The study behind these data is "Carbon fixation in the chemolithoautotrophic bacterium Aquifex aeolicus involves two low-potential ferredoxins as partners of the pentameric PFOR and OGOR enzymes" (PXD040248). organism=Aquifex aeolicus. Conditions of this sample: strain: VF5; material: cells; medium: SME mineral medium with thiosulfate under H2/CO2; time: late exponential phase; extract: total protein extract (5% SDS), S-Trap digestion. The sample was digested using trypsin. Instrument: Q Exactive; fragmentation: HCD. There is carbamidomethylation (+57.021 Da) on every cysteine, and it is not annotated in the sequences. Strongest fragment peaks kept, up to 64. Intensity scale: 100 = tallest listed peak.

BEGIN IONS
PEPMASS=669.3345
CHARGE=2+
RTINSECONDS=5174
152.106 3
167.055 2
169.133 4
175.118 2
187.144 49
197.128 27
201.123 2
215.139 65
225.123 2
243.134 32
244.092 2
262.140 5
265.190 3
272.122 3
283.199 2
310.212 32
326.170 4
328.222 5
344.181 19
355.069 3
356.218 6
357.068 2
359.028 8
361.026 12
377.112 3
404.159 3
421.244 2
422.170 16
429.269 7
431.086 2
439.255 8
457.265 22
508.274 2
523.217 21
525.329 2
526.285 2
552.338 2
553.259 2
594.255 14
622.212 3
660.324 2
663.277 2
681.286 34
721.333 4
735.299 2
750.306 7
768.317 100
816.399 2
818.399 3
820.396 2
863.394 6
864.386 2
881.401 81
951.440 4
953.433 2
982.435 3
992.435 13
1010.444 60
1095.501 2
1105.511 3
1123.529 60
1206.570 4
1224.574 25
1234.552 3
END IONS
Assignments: 768.317 = y7 | 881.401 = y8 | 215.139 = b2 | 1123.529 = y10 | 1010.444 = y9 | 187.144 = a2 | 681.286 = y6 | 243.134 = internal LE | 310.212 = b3-H2O | 197.128 = b2-H2O | 1224.574 = y11 | 457.265 = b4 | 523.217 = y4 | 344.181 = internal TLE | 422.170 = y3 | 594.255 = y5 | 992.435 = y9-H2O | 439.255 = b4-H2O | 429.269 = a4 | 750.306 = y7-H2O | 356.218 = internal LEL | 863.394 = y8-H2O | 328.222 = b3 | 262.140 = y2 | 326.170 = internal TLE-H2O | 1206.570 = y11-H2O | 1105.511 = y10-H2O | 377.112 = internal TCD | 404.159 = y3-H2O | 663.277 = y6-H2O | 201.123 = internal LS | 660.324 = precursor-H2O++ | 552.338 = b5-H2O | 225.123 = internal LE-H2O | 553.259 = y10-H2O++
Proposed peptide: ITLELSSATCDK (secure, 99%)
Modified residues: only the fixed ones | Precursor mass error: +0.0 ppm | Share of listed intensity explained: 90% | Bonds covered: 10 of 11 | Order not shown by the fragments: D11-K12